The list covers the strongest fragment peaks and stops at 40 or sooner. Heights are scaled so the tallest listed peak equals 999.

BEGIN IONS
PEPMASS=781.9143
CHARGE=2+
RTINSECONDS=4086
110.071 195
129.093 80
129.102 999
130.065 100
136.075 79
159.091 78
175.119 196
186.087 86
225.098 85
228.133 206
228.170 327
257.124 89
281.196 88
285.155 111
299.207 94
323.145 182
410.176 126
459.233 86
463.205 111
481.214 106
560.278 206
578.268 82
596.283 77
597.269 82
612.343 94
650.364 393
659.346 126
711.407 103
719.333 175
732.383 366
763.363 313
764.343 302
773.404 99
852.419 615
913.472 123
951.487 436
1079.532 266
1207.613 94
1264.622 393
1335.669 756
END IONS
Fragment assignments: 175.12 [y1]; 650.36 [y6]; 852.42 [y8]; 951.49 [y9]; 1207.61 [y11]; 1264.62 [y12]; 1335.67 [y13]; 732.38 [y14++]; 228.17 [b2]; 299.21 [b3]; 612.34 [b6]; 711.41 [b7]; 913.47 [b9]; 281.20 [b3-H2O]; 773.40 [precursor-NH3++]; 186.09 [int(GQ)]; 228.13 [int(QV)]; 257.12 [int(QQ)]
Interpretation: VKAGQQVSDGSALFR (0.99)
Calculated mass: 1561.8213 Da
Precursor mass error: -4.6 ppm
Backbone bonds with an ion: 8 of 14
Order taken from the database: S8-D9, G10-F14

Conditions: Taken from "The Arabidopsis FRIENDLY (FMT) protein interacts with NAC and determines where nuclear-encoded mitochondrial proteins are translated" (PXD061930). Organism of origin: Arabidopsis thaliana. Sample details: material: seedlings; time: 8 days growth, 6 h biotin labelling; medium: liquid medium; extract: streptavidin-purified biotinylated proteins, on-bead trypsin digest. The protease here was trypsin. Instrument: Q Exactive Plus.